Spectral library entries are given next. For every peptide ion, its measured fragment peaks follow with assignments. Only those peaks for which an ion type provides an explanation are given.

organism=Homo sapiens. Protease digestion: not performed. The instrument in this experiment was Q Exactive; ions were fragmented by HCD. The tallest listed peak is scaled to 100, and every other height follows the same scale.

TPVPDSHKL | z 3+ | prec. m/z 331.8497
110.07	30 H immonium
132.10	13 y1
171.11	20 a2
181.10	4 b2-H2O
199.11	13 b2
199.13	4 y3(2+)
242.65	34 y4(2+)
260.20	16 y2
298.17	39 y8(3+)
339.68	12 y6-H2O(2+)
340.12	4 int(DSH)
348.69	100 y6(2+)
353.19	10 int(SHK)
397.26	9 y3
398.22	7 y7(2+)
437.18	17 int(PDSH)
468.22	6 int(DSHK)
484.29	14 y4
565.27	31 int(PDSHK)
599.31	16 y5
678.36	6 y6-H2O
696.37	70 y6
ID confidence: secure

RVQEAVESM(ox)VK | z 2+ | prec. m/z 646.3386
147.11	11 y1
246.18	6 y2
342.20	2 b6(2+)
384.23	1 b3
406.72	2 b7(2+)
416.25	3 y4-CH4SO
441.23	4 b8-H2O(2+)
450.23	1 b8(2+)
480.25	4 y4
513.28	2 b4
514.74	2 b9-H2O(2+)
545.29	1 y5-CH4SO
584.31	3 b5
609.29	1 y5
614.34	100 precursor-CH4SO(2+)
637.33	5 precursor-H2O(2+)
637.83	6 precursor-NH3(2+)
655.39	2 a6
683.38	8 b6
784.43	1 a7
812.43	10 b7
871.46	1 a8
881.45	2 b8-H2O
899.45	5 b8
982.49	6 b9-CH4SO
1046.49	7 b9
1081.56	5 b10-CH4SO
1117.56	3 y10-H2O
1145.56	5 b10
ID confidence: secure

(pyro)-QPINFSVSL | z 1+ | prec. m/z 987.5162
120.08	18 F immonium
181.10	4 a2
187.11	2 int(SV)
200.14	9 int(IN-CO)
201.12	3 y2-H2O
207.11	2 int(FS-CO)
209.09	7 b2
217.10	2 int(FS-H2O)
219.13	4 y2
228.13	27 int(IN)
234.12	6 int(NF-CO)
235.11	2 int(FS)
262.12	7 int(NF)
274.14	1 int(SVS)
294.18	13 a3
318.20	1 y3
322.18	4 b3
331.14	14 int(NFS-H2O)
349.15	4 int(NFS)
375.20	3 int(INF)
408.22	21 a4
418.21	2 b4-H2O
421.21	1 int(FSVS)
436.22	71 b4
462.24	1 int(INFS)
555.29	12 a5
565.28	3 b5-H2O
583.29	100 b5
642.32	1 a6
652.31	20 b6-H2O
653.29	9 b6-NH3
670.32	7 b6
751.38	1 b7-H2O
839.39	1 b8-NH3
ID confidence: secure

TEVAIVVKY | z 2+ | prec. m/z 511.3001
136.08	36 Y immonium
157.13	9 int(AI-CO)
171.11	7 int(VA)
182.08	17 y1
185.13	10 int(AI)
185.16	2 int(IV-CO)
201.12	4 int(EV-CO)
203.10	78 a2
213.09	4 b2-H2O
213.16	6 int(IV)
228.17	18 int(VK)
229.12	3 int(EV)
231.10	100 b2
284.20	31 int(VAI)
293.15	2 y2-NH3
310.18	39 y2
312.15	2 b3-H2O
312.23	2 int(IVV)
327.24	2 int(VVK)
330.17	18 b3
383.26	26 int(VAIV)
401.20	11 b4
409.24	14 y3
413.24	3 int(EVAI)
496.28	3 b5-H2O
508.31	14 y4
514.29	5 b5
613.36	3 b6
621.40	11 y5
692.43	19 y6
920.54	2 y8
ID confidence: secure

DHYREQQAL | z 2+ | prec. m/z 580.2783
132.10	23 y1
136.08	8 Y immonium
200.10	3 int(QA)
203.14	20 y2
225.10	19 a2
235.08	6 b2-H2O
253.09	79 b2
313.19	5 y3-H2O
331.20	3 y3
406.18	4 b6-H2O(2+)
415.18	25 b6(2+)
416.16	9 b3
470.21	19 b7-H2O(2+)
470.70	15 b7-NH3(2+)
479.21	100 b7(2+)
505.72	12 b8-H2O(2+)
506.22	12 b8-NH3(2+)
514.25	7 y8-NH3(2+)
514.73	48 b8(2+)
522.76	18 y8(2+)
554.24	4 b4-H2O
571.28	9 precursor-H2O(2+)
571.76	20 precursor-NH3(2+)
572.26	11 b4
673.30	6 a5
701.30	10 b5
727.37	5 y6-NH3
744.40	14 y6
801.36	6 a6
829.36	31 b6
890.44	17 y7-NH3
907.46	54 y7
929.42	7 a7
940.39	3 b7-NH3
957.42	22 b7
1000.45	4 a8
1028.45	8 b8
ID confidence: secure